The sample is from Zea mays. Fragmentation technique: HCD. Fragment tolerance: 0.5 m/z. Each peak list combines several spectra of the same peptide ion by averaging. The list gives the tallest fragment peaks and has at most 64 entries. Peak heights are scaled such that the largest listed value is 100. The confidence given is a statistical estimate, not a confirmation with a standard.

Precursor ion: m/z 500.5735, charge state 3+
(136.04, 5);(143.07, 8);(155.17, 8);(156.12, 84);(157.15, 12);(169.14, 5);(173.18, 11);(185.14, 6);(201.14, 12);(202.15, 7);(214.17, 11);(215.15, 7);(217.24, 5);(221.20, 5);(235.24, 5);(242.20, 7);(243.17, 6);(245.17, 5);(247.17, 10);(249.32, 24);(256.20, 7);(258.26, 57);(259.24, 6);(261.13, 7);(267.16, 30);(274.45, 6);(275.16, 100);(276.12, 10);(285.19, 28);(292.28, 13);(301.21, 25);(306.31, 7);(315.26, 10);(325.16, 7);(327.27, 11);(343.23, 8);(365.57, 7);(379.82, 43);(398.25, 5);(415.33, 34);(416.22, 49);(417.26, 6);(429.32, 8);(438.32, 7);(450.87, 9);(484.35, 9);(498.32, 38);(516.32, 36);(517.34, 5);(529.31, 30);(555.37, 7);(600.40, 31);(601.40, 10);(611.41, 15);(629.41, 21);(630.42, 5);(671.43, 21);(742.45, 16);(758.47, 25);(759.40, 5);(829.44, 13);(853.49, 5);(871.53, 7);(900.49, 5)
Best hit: HHPGSIEAAAIMEH
Match confidence: 0.99
Other possibilities: -
Formula: C64H98N20O20S; Intensity explained: 67%; Protein: Phenylalanine/tyrosine ammonia-lyase (PAL1, Q8VXG7); Position in protein: 297-310; Taxon: Zea mays; Order not shown by the fragments: P3-G4
Peak labels: 156.12 (y1); 285.19 (y2); 143.07 (y2^2+); 416.22 (y3); 529.31 (y4); 600.40 (y5); 671.43 (y6); 742.45 (y7); 871.53 (y8); 275.16 (b2); 429.32 (b4); 516.32 (b5); 629.41 (b6); 315.26 (b6^2+); 758.47 (b7); 379.82 (b7^2+); 829.44 (b8); 415.33 (b8^2+); 900.49 (b9); 450.87 (b9^2+); 267.16 (y2-H2O); 398.25 (y3-H2O); 853.49 (y8-H2O); 498.32 (b5-H2O); 611.41 (b6-H2O); 247.17 (a2); 417.26 (y3 isotope); 517.34 (b5 isotope); 630.42 (b6 isotope); 759.40 (b7 isotope)